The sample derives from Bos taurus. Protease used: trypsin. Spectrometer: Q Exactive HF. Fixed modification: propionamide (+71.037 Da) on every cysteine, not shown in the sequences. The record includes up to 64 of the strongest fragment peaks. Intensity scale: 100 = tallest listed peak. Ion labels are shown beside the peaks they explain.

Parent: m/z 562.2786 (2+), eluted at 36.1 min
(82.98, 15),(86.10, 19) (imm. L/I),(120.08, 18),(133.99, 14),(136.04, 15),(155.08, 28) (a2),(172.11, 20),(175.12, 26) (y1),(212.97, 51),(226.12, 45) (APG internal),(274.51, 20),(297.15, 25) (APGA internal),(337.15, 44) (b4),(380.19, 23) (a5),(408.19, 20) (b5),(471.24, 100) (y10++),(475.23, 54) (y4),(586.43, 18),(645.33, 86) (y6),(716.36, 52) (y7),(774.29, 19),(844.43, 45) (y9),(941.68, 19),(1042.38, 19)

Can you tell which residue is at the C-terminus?
R (arginine).

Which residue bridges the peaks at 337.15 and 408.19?
Measured gap 71.04 versus residue mass 71.04: a match to alanine (A).

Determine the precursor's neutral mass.
1122.543 Da, i.e. (m/z − 1.00728) × 2.

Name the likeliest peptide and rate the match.
* [Gln->pyro-Glu]-QAPGAAGLGQDR	very high